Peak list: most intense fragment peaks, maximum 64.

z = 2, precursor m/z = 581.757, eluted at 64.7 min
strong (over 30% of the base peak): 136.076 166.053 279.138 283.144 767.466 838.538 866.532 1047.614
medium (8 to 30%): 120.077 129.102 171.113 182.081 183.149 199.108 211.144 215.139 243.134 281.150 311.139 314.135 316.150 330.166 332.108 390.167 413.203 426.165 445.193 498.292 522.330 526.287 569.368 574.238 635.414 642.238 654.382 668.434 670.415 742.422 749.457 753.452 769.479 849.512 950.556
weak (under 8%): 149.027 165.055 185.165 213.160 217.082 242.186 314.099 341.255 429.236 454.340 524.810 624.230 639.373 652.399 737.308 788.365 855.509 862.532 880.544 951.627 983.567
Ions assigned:
* 166.053 = y1
* 136.076 = Y immonium
* 279.138 = y2
* 283.144 = a2
* 215.139 = y2-CH4SO
* 426.165 = b3
* 390.167 = y3-H2O
* 332.108 = int. DSE
* 445.193 = int. DSEL
* 330.166 = int. SEL
* 311.139 = b2
* 642.238 = b5
* 314.099 = int. DSE-H2O
* 788.365 = y7-CH4SO
* 624.230 = b5-H2O
* 737.308 = b6-H2O
Call: YFDSELELM(ox) - very strong
Modifications: oxidation on M9 | Formula: C52H75N9O19S | Backbone bonds with an ion: 5 of 8 | Protein match: Metal-response element-binding transcription factor 2 (MTF2, Q9Y483) | Species: Homo sapiens | Precursor neutral mass: 1161.499 Da
Probably mixed in: IPTDVLKIVY, charge 2, m/z 580.85; its peaks: y1 182.081, b2 211.144, y2 281.150, y4 522.330, b5 526.287, y5 635.414, b6 639.373, b7 767.466, y7 849.512, y8 950.556, y9 1047.614

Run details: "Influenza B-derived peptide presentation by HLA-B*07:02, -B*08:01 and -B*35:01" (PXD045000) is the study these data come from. Derived from Homo sapiens. Experimental condition: strain: C1R.B*35:01; material: B-lymphoblastoid cells; genotype: transfected with HLA-B*35:01; treatment: uninfected; extract: HLA class I peptides immunopurified with W6/32 antibody; fraction: pool 2. These are peptides measured without any protease digest. Which instrument? Q Exactive.